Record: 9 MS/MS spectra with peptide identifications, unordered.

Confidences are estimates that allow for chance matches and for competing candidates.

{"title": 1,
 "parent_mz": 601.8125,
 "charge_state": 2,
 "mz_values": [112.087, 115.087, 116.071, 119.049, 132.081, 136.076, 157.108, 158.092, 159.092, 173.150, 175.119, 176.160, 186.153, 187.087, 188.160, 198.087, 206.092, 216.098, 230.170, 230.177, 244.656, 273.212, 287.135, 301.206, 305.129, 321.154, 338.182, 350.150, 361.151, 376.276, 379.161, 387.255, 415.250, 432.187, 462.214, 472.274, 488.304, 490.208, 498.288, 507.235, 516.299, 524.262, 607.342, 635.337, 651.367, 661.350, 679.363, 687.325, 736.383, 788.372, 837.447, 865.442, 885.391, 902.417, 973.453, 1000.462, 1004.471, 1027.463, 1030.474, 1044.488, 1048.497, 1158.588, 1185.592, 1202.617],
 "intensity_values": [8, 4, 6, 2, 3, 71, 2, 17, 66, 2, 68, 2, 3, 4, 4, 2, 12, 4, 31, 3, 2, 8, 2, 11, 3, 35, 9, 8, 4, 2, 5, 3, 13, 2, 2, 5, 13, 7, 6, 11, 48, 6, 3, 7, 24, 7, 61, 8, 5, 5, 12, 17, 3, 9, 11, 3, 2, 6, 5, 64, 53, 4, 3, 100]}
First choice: (+229.16)-ANTYWYR
Probability correct: 0.99
Calculated monoisotopic mass: 1201.6083 Da | Share of listed intensity explained: 75% | Bonds covered: 6 of 6
Annotated peaks: 175.119 (y1), 338.182 (y2), 524.262 (y3), 687.325 (y4), 788.372 (y5), 902.417 (y6), 301.206 (b1), 415.250 (b2), 516.299 (b3), 679.363 (b4), 865.442 (b5), 157.108 (y1-18), 158.092 (y1-17), 321.154 (y2-17), 507.235 (y3-17), 885.391 (y6-17), 498.288 (b3-18), 661.350 (b4-18), 273.212 (a1), 387.255 (a2), 488.304 (a3), 651.367 (a4), 837.447 (a5), 1202.617 (p), 198.087 (internal NT-18), 216.098 (internal NT), 350.150 (internal YW), 361.151 (internal NTY-18), 379.161 (internal NTY), 112.087 (imm R-17), 136.076 (imm Y), 159.092 (imm W), 230.170 (intact tag)

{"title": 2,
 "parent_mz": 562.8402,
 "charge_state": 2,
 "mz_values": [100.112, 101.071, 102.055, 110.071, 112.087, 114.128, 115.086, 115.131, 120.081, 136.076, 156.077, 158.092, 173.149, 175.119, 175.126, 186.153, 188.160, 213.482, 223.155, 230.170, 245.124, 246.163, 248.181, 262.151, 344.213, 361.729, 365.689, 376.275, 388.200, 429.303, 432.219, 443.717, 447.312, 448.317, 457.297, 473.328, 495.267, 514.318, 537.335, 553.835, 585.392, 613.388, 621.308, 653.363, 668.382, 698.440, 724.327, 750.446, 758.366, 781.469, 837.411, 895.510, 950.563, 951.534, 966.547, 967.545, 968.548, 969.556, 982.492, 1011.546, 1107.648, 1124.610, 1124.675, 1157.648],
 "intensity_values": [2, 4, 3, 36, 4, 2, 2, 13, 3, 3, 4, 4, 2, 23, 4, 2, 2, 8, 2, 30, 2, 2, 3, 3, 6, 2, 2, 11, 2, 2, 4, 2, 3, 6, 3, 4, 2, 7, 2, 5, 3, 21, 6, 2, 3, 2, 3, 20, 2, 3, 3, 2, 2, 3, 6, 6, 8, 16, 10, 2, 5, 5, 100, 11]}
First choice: (+229.16)-NLGVHISR
Probability correct: 0.99
Calculated monoisotopic mass: 1123.6665 Da | Share of listed intensity explained: 59% | Bonds covered: 7 of 7
Annotated peaks: 175.119 (y1), 262.151 (y2), 668.382 (y6), 781.469 (y7), 344.213 (b1), 457.297 (b2), 514.318 (b3), 613.388 (b4), 750.446 (b5), 950.563 (b7), 158.092 (y1-17), 245.124 (y2-17), 495.267 (y4-17), 429.303 (a2), 585.392 (a4), 553.835 (p-18^2), 1124.675 (p), 110.071 (imm H), 112.087 (imm R-17), 230.170 (intact tag)

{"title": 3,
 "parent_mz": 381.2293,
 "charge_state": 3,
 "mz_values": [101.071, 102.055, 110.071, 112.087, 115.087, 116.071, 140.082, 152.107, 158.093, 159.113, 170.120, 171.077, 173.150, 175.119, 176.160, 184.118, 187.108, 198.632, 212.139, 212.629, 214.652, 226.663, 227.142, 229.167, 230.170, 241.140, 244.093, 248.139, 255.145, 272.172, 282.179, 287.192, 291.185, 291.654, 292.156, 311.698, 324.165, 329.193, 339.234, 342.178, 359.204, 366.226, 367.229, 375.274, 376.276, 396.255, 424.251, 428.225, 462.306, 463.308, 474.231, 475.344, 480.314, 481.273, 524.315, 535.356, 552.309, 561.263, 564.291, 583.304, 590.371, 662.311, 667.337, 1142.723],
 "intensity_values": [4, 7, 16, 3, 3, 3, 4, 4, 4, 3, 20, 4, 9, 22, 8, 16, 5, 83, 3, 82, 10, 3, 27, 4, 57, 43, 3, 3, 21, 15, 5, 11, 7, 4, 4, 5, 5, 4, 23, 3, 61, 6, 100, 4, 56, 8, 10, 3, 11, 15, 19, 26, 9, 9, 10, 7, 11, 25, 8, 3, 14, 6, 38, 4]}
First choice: (+229.16)-GHGADVK(+229.16)
Probability correct: 0.98
Calculated monoisotopic mass: 1140.6657 Da | Share of listed intensity explained: 39% | Bonds covered: 6 of 6
Annotated peaks: 376.276 (y1), 475.344 (y2), 590.371 (y3), 287.192 (b1), 424.251 (b2), 212.629 (b2^2), 481.273 (b3), 241.140 (b3^2), 552.309 (b4), 667.337 (b5), 396.255 (a2), 524.315 (a4), 244.093 (internal GAD), 110.071 (imm H), 230.170 (intact tag)

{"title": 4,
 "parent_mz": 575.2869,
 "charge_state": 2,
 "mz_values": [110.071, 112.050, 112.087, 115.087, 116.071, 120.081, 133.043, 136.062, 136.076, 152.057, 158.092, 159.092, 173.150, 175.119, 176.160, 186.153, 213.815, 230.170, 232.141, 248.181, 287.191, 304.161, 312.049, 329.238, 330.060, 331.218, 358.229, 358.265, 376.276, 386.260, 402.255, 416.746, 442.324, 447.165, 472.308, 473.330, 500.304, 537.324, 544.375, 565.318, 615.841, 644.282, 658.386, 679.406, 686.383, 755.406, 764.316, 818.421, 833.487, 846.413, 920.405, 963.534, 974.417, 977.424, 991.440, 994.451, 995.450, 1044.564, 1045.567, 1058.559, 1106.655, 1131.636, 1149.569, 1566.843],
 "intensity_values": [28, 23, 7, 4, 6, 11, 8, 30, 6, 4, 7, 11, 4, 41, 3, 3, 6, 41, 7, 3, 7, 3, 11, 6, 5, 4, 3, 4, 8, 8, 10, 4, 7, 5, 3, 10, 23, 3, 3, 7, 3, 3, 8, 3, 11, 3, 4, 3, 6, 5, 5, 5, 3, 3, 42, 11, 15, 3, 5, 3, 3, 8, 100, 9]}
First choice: (+229.16)-GVNWC(+57.02)ER
Probability correct: 0.98
Calculated monoisotopic mass: 1148.5600 Da | Share of listed intensity explained: 46% | Bonds covered: 6 of 6
Annotated peaks: 175.119 (y1), 304.161 (y2), 764.316 (y5), 287.191 (b1), 386.260 (b2), 500.304 (b3), 686.383 (b4), 846.413 (b5), 158.092 (y1-17), 447.165 (y3-17), 358.265 (a2), 472.308 (a3), 658.386 (a4), 818.421 (a5), 1149.569 (p), 112.087 (imm R-17), 133.043 (imm C(cam)), 159.092 (imm W), 230.170 (intact tag)

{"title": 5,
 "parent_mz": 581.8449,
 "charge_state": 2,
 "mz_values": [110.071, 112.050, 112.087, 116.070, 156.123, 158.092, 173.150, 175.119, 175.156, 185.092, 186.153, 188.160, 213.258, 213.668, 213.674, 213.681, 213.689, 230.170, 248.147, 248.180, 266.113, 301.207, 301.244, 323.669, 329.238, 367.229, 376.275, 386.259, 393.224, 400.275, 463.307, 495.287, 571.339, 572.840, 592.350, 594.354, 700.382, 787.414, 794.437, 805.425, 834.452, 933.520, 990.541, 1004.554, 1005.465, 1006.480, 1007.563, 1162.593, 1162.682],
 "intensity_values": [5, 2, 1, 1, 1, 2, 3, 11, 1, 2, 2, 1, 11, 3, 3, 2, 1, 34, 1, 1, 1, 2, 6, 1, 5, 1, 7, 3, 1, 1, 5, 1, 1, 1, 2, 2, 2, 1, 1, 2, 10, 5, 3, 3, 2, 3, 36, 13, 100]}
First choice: (+229.16)-VGGQESK(+229.16)
Probability correct: 0.90
Calculated monoisotopic mass: 1161.6759 Da | Share of listed intensity explained: 57% | Bonds covered: 5 of 6
Annotated peaks: 376.275 (y1), 463.307 (y2), 592.350 (y3), 834.452 (y6), 329.238 (b1), 386.259 (b2), 571.339 (b4), 700.382 (b5), 787.414 (b6), 301.244 (a1), 572.840 (p-18^2), 1162.682 (p), 230.170 (intact tag)

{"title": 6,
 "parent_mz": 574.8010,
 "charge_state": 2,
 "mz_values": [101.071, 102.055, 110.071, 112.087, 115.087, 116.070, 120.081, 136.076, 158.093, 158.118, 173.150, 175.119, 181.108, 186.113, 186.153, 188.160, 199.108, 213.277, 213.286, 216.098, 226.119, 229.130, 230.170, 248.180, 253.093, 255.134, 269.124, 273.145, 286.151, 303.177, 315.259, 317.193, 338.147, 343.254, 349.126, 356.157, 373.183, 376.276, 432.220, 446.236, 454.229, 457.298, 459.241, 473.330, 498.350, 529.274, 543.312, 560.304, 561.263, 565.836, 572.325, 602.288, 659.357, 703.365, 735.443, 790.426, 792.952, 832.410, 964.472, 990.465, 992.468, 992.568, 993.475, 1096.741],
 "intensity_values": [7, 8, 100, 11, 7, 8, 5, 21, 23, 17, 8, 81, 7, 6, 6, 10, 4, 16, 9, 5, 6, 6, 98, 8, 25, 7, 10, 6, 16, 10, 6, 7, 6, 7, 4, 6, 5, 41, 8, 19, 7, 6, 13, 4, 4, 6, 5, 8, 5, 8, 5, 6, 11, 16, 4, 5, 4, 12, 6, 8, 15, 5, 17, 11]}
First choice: (+229.16)-LNMDEAAR
Probability correct: 0.99
Calculated monoisotopic mass: 1147.5858 Da | Share of listed intensity explained: 36% | Bonds covered: 6 of 7
Annotated peaks: 175.119 (y1), 317.193 (y3), 446.236 (y4), 561.263 (y5), 343.254 (b1), 457.298 (b2), 703.365 (b4), 832.410 (b5), 158.093 (y1-17), 229.130 (y2-17), 315.259 (a1), 102.055 (imm E), 112.087 (imm R-17), 230.170 (intact tag)

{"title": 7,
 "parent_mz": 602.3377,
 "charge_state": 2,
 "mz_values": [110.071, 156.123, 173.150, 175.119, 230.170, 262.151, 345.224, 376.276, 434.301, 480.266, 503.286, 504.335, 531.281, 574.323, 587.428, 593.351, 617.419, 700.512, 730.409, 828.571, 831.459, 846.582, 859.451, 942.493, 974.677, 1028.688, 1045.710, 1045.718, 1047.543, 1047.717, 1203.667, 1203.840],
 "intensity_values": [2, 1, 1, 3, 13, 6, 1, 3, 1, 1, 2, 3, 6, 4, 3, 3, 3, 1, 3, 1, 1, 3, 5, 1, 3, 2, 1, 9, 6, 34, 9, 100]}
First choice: (+229.16)-SYIHEVAR
Probability correct: 0.90
Calculated monoisotopic mass: 1202.6611 Da | Share of listed intensity explained: 18% | Bonds covered: 5 of 7
Annotated peaks: 175.119 (y1), 345.224 (y3), 480.266 (b2), 593.351 (b3), 730.409 (b4), 859.451 (b5), 831.459 (a5), 1203.667 (p), 110.071 (imm H), 230.170 (intact tag)

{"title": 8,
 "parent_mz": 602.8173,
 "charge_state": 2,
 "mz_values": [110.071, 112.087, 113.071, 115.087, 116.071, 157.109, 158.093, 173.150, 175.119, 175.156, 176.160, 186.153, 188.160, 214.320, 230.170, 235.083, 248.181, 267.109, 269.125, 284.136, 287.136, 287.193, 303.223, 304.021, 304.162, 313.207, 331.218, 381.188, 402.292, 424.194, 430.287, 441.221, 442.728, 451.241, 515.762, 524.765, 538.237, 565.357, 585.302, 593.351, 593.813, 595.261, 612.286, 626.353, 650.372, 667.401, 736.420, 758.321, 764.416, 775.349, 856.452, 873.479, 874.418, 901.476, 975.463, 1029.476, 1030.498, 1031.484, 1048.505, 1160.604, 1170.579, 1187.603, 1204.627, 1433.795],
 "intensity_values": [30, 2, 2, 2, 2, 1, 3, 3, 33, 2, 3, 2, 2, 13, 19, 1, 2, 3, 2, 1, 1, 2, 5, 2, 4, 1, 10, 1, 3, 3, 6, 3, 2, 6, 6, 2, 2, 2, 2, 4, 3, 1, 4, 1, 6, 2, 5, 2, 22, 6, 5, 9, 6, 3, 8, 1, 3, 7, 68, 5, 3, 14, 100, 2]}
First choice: (+229.16)-TVYGNHER
Probability correct: 0.99
Calculated monoisotopic mass: 1203.6199 Da | Share of listed intensity explained: 65% | Bonds covered: 7 of 7
Annotated peaks: 175.119 (y1), 304.162 (y2), 441.221 (y3), 612.286 (y5), 775.349 (y6), 874.418 (y7), 331.218 (b1), 430.287 (b2), 593.351 (b3), 650.372 (b4), 764.416 (b5), 901.476 (b6), 451.241 (b6^2), 515.762 (b7^2), 157.109 (y1-18), 158.093 (y1-17), 287.136 (y2-17), 424.194 (y3-17), 538.237 (y4-17), 595.261 (y5-17), 758.321 (y6-17), 442.728 (b6-17^2), 303.223 (a1), 402.292 (a2), 565.357 (a3), 736.420 (a5), 873.479 (a6), 593.813 (p-18^2), 1204.627 (p), 110.071 (imm H), 112.087 (imm R-17), 230.170 (intact tag)

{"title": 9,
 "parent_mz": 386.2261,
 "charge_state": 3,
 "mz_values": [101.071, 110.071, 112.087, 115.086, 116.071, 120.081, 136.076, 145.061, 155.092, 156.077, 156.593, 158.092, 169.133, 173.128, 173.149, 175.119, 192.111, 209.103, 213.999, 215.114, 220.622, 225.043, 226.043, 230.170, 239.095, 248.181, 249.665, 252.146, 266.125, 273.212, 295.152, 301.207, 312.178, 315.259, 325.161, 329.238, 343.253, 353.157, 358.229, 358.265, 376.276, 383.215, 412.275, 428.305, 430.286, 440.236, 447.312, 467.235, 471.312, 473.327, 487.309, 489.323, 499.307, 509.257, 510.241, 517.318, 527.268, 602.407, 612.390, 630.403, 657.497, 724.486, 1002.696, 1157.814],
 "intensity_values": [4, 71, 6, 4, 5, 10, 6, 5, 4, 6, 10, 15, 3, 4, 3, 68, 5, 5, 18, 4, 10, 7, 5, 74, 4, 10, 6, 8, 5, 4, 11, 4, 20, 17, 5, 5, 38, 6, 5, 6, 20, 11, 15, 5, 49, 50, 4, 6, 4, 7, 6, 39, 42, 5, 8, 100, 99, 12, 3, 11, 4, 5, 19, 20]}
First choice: (+229.16)-ISSLSGAHR
Probability correct: 0.99
Calculated monoisotopic mass: 1155.6563 Da | Share of listed intensity explained: 77% | Bonds covered: 8 of 8
Annotated peaks: 175.119 (y1), 312.178 (y2), 156.593 (y2^2), 383.215 (y3), 192.111 (y3^2), 440.236 (y4), 220.622 (y4^2), 527.268 (y5), 343.253 (b1), 430.286 (b2), 517.318 (b3), 630.403 (b4), 158.092 (y1-17), 295.152 (y2-17), 509.257 (y5-18), 510.241 (y5-17), 412.275 (b2-18), 499.307 (b3-18), 612.390 (b4-18), 315.259 (a1), 489.323 (a3), 602.407 (a4), 145.061 (internal SG), 209.103 (internal AH), 266.125 (internal GAH), 353.157 (internal SGAH), 110.071 (imm H), 112.087 (imm R-17), 230.170 (intact tag)

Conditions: The biological material was derived from Homo sapiens. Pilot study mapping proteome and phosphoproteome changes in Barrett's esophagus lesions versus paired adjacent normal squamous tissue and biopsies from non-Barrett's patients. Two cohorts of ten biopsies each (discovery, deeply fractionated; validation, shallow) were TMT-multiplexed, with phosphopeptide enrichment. Cleavage enzyme: trypsin. Instrument: Q Exactive HF-X. Note that fragments of known charge are reported as if singly charged.